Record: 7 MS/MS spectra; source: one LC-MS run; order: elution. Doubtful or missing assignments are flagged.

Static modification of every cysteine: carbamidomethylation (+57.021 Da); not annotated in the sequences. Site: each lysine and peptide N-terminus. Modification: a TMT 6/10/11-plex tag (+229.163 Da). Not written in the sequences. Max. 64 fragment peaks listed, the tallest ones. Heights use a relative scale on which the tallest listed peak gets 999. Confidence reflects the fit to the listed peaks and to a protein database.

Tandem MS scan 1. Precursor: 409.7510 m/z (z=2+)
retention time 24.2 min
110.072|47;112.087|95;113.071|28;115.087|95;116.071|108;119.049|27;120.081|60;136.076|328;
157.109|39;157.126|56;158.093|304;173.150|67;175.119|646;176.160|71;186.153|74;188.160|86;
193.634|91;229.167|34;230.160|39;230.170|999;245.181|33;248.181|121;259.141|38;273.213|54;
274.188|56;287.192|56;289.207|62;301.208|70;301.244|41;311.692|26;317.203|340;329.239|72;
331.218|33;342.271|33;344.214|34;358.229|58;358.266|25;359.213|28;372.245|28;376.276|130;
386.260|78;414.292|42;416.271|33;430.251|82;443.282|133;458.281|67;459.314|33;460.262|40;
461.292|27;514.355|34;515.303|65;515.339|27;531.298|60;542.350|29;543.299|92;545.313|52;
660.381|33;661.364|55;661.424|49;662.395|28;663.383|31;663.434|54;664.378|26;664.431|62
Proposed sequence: unknown
Precursor neutral mass: 817.487 Da

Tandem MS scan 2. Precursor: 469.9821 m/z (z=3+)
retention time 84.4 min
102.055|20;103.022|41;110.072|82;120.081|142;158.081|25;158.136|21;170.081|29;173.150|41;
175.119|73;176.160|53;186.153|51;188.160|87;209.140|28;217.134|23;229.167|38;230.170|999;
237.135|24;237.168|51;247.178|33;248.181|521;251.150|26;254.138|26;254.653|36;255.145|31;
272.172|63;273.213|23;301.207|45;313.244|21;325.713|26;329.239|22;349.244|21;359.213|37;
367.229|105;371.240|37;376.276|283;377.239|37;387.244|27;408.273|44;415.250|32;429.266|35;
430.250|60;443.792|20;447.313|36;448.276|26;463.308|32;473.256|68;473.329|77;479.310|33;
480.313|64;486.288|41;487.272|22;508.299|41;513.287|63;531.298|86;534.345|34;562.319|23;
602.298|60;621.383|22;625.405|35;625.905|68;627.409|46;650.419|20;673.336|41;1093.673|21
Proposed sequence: unassigned
Precursor neutral mass: 1406.924 Da

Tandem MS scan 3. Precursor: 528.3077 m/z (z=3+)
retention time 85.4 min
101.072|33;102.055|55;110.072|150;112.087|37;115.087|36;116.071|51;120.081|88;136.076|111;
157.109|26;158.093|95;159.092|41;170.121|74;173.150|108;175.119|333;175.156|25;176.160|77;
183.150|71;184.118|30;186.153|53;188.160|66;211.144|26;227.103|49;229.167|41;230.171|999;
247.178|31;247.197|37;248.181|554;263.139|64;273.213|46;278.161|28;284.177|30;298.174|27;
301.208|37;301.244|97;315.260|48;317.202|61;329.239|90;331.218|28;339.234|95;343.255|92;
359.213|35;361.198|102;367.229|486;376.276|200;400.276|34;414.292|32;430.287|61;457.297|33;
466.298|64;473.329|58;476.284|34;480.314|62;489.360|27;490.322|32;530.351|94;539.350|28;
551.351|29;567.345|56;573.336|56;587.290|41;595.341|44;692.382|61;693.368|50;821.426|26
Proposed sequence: unknown
Precursor neutral mass: 1581.901 Da

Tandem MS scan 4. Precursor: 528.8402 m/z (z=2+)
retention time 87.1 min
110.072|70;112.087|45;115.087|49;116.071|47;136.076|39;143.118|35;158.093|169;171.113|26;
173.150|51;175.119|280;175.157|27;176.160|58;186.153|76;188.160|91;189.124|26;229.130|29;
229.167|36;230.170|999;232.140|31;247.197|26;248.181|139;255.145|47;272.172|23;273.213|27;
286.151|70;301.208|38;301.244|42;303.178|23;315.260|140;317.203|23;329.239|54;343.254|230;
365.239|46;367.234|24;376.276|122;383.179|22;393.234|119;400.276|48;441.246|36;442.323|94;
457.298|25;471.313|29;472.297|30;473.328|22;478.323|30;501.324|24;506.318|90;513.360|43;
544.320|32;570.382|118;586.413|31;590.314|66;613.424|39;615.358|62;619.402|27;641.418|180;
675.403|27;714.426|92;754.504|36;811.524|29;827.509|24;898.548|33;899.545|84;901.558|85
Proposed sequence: LVAGALGAR [0.98]
Monoisotopic mass: 1055.6654 Da
Cleavages seen: 8 of 8
Precursor neutral mass: 1055.666 Da
Peak identities:
112.087 immonium R-NH3
158.093 y1-NH3
175.119 y1
229.130 y2-NH3
230.170 whole tag
286.151 y3-NH3
303.178 y3
315.260 a1
343.254 b1
442.323 b2
513.360 b3
544.320 y6
570.382 b4
613.424 a5
615.358 y7
641.418 b5
714.426 y8
754.504 b6
811.524 b7

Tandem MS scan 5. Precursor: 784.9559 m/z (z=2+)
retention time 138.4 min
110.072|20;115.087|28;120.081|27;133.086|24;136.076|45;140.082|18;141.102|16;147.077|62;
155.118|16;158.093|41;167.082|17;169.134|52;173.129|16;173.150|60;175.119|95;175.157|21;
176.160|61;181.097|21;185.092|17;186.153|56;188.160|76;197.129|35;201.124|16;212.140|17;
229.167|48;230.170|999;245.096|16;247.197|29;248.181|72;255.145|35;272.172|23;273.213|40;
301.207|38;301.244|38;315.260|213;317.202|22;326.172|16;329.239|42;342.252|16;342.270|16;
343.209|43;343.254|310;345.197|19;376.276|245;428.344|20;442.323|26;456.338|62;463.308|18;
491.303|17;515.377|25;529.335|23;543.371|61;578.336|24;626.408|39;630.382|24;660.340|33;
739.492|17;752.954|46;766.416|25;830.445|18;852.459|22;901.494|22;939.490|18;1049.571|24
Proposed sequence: LLSM(ox)ISTSDK [0.80]; other [0.20]
Precursor neutral mass: 1567.897 Da
Peak identities:
230.170 whole tag
315.260 a1
343.254 b1
376.276 y1
428.344 a2
456.338 b2
491.303 y2
515.377 a3
543.371 b3
578.336 y3
626.408 b4-CH4SO
739.492 b5-CH4SO
752.954 prec-CH4SO^2
766.416 y5
1049.571 y8-CH4SO
Likely co-fragmented peptide: LWTSPSPVEAPR/2 at m/z 784.94, with y1 175.119, y2 272.172, y3 343.209, b2 529.335, b3 630.382, y8 852.459, b6 901.494, y9 939.490

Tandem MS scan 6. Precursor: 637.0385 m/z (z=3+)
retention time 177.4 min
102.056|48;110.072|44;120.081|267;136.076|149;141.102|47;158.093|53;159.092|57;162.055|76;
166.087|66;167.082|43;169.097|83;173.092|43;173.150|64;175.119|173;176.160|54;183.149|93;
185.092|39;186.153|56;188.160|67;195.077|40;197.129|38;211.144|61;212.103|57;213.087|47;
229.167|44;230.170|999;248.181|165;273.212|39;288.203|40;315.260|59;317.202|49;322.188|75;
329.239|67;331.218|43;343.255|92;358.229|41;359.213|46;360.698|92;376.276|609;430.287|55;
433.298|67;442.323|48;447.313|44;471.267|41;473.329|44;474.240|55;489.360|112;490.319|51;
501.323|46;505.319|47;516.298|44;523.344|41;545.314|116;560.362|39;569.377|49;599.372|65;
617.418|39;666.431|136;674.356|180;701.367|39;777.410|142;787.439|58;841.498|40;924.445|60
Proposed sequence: TVDELQTAGVPPLAIR [0.95]
Monoisotopic mass: 1908.0883 Da
Cleavages seen: 9 of 15
Precursor neutral mass: 1908.094 Da
Peak identities:
102.056 immonium E
158.093 y1-NH3
175.119 y1
230.170 whole tag
288.203 y2
331.218 b1
430.287 b2
545.314 b3
569.377 y5
666.431 y6
674.356 b4
787.439 b5

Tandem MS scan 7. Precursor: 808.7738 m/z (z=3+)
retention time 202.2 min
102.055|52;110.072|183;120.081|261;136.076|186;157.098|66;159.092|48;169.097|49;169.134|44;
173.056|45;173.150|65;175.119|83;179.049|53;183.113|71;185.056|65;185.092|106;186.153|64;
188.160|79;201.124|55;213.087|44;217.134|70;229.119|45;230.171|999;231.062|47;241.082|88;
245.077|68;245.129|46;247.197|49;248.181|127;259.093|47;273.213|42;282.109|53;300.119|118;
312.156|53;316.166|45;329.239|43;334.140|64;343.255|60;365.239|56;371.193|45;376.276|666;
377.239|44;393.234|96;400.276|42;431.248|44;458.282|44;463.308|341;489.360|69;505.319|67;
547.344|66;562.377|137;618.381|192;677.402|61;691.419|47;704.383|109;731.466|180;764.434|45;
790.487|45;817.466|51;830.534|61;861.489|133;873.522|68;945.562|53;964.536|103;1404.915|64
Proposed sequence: YPVDIFPFAAHM(ox)VSVEK [0.90]
Monoisotopic mass: 2423.2965 Da
Cleavages seen: 8 of 16
Precursor neutral mass: 2423.300 Da
Peak identities:
102.055 immonium E
110.072 immonium H
120.081 immonium F
136.076 immonium Y
230.171 whole tag
312.156 internal PVD
316.166 internal PFA
365.239 a1
376.276 y1
393.234 b1
505.319 y2
691.419 y4
704.383 b4
790.487 y5
817.466 b5
873.522 y6-CH4SO
964.536 b6

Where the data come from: Species sampled: Emiliania huxleyi. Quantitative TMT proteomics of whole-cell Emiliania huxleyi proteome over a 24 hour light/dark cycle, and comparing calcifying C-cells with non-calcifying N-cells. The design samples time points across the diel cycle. Cleaved with trypsin. Tandem mass spectra were obtained on Q Exactive HF by means of HCD fragmentation.